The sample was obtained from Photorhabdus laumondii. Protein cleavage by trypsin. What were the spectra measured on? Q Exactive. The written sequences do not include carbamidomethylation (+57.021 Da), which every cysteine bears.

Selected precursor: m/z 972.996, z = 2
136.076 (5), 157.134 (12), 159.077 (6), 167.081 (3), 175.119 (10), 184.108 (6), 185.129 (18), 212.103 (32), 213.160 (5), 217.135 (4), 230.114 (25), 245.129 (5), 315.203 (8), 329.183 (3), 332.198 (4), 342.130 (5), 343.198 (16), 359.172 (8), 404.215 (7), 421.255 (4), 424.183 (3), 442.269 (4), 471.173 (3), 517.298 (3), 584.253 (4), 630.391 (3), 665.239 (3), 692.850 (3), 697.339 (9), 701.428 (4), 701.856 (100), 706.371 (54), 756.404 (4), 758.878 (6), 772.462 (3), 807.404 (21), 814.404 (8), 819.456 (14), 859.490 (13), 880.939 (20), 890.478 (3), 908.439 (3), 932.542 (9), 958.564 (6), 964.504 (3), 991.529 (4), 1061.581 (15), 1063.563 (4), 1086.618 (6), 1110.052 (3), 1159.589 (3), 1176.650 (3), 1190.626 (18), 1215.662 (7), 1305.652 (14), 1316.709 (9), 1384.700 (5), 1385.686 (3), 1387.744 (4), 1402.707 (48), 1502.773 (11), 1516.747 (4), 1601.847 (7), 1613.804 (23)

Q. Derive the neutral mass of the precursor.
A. Neutral mass = 2 × (m/z − 1.00728) = 1943.977 Da.

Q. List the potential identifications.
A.
#1 AIFPNPN[Deamidated]EELLPGMFVR [high, 99%]

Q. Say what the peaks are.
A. 157.13 = a2; 175.12 = y1; 184.11 = int PN-CO; 185.13 = b2; 212.10 = int PN; 217.14 = int FP-CO; 245.13 = int FP; 332.20 = b3; 342.13 = int PN[Deamidated]E; 359.17 = int FPN; 421.26 = y3; 424.18 = int PNPN[Deamidated]; 471.17 = int PN[Deamidated]EE; 584.25 = int PN[Deamidated]EEL; 692.85 = y12-H2O^2; 697.34 = int PN[Deamidated]EELL; 701.86 = y12^2; 706.37 = y6; 758.88 = y13^2; 807.40 = y14^2; 819.46 = y7; 880.94 = y15^2; 932.54 = y8; 1061.58 = y9; 1190.63 = y10; 1305.65 = y11; 1384.70 = y12-H2O; 1385.69 = y12-NH3; 1402.71 = y12; 1516.75 = y13; 1613.80 = y14

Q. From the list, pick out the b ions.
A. b2 and b3.

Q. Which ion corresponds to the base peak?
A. The signal at m/z 701.856 corresponds to y12^2, namely the last 12 residues (PNEELLPGMFVR), charge 2+.

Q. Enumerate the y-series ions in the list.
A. y1, y3, y6, y7, y8, y9, y10, y11, y12, y13, y14 and y15.